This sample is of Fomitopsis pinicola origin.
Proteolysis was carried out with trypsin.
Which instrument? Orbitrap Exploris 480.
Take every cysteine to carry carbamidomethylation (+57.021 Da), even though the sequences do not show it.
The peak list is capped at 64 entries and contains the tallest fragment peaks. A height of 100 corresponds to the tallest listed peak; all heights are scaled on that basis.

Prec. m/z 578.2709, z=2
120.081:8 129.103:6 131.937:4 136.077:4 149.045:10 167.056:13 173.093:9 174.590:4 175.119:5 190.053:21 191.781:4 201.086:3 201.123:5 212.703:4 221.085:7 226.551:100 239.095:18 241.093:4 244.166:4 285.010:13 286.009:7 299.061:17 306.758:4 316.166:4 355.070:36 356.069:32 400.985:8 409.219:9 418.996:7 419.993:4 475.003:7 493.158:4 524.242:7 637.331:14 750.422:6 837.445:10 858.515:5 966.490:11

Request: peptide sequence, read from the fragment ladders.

In neutral form, the 2+ precursor at m/z 578.2709 has a mass of 1154.527 Da.

y series | from C-terminus | start H2O + H+ (19.018):
y1 175.119: +156.101 = R
y3 409.219: +234.100 = tentatively A + Y, or F + S, or H + P, order unknown
y4 524.242: +115.023 = D
y5 637.331: +113.089 = L/I
y6 750.422: +113.091 = L/I
y7 837.445: +87.023 = S
y8 966.490: +129.045 = E
Step from the final y ion to the whole peptide (MH+): 189.04 = M(+15.99) with the terminal +42.01

Together the steps give (ac)-M(ox)ESLLD(234.100 Da)R, with each open stretch written as its mass. I and L are not distinguished.

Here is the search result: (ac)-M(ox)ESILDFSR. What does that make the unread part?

FS accounts for the 234.100 gap (calc. 234.100).
Peptide mass: 1154.528 Da (calculated).

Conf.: firm
Peak labels:
120.081 Imm-F
175.119 y1
190.053 b1
409.219 y3
524.242 y4
637.331 y5
750.422 y6
837.445 y7
966.490 y8